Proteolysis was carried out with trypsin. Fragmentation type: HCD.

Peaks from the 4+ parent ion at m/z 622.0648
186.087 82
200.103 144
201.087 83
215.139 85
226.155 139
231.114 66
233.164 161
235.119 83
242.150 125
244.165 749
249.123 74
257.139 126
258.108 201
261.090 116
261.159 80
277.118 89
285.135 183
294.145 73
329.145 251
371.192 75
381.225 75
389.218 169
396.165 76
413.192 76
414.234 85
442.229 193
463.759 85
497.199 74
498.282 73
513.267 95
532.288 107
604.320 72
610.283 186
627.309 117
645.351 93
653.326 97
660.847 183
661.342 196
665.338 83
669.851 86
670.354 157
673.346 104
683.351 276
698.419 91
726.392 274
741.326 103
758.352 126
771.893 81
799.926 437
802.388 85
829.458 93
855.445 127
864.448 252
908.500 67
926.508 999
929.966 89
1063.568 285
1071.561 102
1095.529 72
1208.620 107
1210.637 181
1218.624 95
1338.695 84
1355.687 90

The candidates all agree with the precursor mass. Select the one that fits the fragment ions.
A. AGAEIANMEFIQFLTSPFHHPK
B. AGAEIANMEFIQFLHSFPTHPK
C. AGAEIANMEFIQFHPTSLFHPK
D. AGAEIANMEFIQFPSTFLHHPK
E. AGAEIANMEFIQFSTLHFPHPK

AGAEIANMEFIQFHPTSLFHPK, option C. Matched b and y ions stand at 17 for A, 17 for B, 20 for C, 17 for D and 17 for E.

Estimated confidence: 0.99
Explained peaks: 186.087 = int. AN, 200.103 = b3, 201.087 = int. AE, 226.155 = y2-H2O, 233.164 = int. FI-CO, 235.119 = int. HP, 242.150 = int. IQ, 244.165 = y2, 249.123 = int. EF-CO, 257.139 = int. FH-CO, 258.108 = int. GAE, 261.090 = int. ME, 261.159 = int. FI, 277.118 = int. EF, 285.135 = int. FH, 329.145 = b4, 371.192 = int. GAEI, 381.225 = y3, 389.218 = int. FIQ, 413.192 = int. QFH, 414.234 = a5, 442.229 = b5, 463.759 = y8++, 513.267 = b6, 532.288 = y9++, 610.283 = b7-NH3, 627.309 = b7, 660.847 = y11-H2O++, 661.342 = y11-NH3++, 669.851 = y11++, 683.351 = int. PTSLFH, 726.392 = y12++, 741.326 = b8-NH3, 758.352 = b8, 799.926 = y13++, 829.458 = y7, 855.445 = y14-H2O++, 864.448 = y14++, 908.500 = y8-H2O, 926.508 = y8, 929.966 = y15++, 1063.568 = y9, 1210.637 = y10, 1338.695 = y11